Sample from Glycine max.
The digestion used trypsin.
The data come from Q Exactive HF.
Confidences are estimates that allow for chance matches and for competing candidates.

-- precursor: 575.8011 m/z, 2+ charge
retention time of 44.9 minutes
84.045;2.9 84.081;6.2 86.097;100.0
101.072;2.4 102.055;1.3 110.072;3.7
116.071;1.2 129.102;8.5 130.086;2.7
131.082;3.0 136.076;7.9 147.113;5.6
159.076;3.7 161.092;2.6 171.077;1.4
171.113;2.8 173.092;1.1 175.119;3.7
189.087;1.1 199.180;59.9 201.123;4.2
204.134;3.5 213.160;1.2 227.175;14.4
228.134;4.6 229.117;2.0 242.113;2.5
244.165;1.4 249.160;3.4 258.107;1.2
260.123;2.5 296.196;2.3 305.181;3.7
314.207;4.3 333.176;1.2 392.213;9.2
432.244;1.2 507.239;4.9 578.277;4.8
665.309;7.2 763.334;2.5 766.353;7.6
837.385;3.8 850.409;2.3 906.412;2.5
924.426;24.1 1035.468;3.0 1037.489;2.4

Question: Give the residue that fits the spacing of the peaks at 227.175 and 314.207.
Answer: Observed 87.032, residue mass 87.032, matched to serine (S).

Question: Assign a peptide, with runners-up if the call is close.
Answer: LISATSADSTGK (99%)

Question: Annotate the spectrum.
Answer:
ion	m/z
immonium K-NH3	84.081
immonium L/I	86.097
y1-H2O+	129.102
y1-NH3+	130.086
internal-SA-CO	131.082
y1+	147.113
internal-SA	159.076
internal-TS-CO	161.092
internal-TS-H2O	171.077
internal-AT	173.092
internal-TS	189.087
a2+	199.180
internal-IS	201.123
y2+	204.134
b2+	227.175
internal-SAT-H2O	242.113
internal-SAT	260.123
b3-H2O+	296.196
y3+	305.181
b3+	314.207
y4+	392.213
y5+	507.239
y6+	578.277
y7+	665.309
y8+	766.353
y9+	837.385
y10-H2O+	906.412
y10+	924.426

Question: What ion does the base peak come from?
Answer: That peak, m/z 86.097, is immonium L/I: the immonium ion of leucine or isoleucine.

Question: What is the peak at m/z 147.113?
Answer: m/z 147.113 is labelled y1+, which refers to the last residue (K), charge 1+.